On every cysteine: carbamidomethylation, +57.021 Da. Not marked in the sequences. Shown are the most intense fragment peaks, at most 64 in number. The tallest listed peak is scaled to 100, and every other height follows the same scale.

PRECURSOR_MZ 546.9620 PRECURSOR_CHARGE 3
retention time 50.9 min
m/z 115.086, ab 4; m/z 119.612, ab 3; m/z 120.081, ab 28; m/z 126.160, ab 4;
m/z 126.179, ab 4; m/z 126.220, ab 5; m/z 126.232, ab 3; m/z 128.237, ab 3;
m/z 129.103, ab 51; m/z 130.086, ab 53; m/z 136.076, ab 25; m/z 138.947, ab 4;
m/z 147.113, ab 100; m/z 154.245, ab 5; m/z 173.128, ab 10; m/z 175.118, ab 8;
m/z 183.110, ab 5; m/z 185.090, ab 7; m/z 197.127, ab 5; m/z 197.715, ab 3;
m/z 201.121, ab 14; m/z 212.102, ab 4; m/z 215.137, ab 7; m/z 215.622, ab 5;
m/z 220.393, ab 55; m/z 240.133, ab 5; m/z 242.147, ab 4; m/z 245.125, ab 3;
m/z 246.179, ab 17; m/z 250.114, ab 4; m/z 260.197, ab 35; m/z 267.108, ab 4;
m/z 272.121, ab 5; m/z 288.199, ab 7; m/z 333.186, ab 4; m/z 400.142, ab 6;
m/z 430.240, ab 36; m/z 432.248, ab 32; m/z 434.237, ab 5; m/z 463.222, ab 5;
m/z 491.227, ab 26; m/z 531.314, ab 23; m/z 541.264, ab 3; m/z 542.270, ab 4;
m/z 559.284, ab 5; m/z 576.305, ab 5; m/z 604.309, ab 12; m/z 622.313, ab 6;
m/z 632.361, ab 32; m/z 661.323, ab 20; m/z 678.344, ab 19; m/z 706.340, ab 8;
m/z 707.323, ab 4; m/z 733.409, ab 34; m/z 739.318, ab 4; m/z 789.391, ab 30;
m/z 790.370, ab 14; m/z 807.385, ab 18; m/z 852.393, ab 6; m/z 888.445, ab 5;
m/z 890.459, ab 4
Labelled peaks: {"y1-18": 129.103, "y1-17": 130.086, "y1": 147.113, "internal VT-28": 173.128, "internal VT": 201.121, "a2": 215.137, "y2": 260.197, "internal EH": 267.108, "internal VGD": 272.121, "y4": 432.248, "b4-18": 491.227, "y5": 531.314, "b5": 622.313, "y6": 632.361, "b6-18": 661.323, "y7": 733.409, "b7-18": 789.391, "b7-17": 790.370, "b8-18": 888.445}
Hits:
1. ELEHIGQVTTVGDLK (confidence 0.99)
Modifications: none
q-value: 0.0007
From protein: Muscle-specific protein 300 kDa (Msp300, M9MRD1)
Taxon: Drosophila melanogaster
Stretches of unproven order: E1-I5, G6-V8, G12-D13

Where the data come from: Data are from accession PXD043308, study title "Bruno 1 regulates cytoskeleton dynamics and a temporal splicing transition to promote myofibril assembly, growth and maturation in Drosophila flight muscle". This sample is of Drosophila melanogaster origin. Sample details: material: flight muscle. The proteins had been digested by trypsin. The measurements used Q Exactive HF as the mass spectrometer and HCD for fragmentation.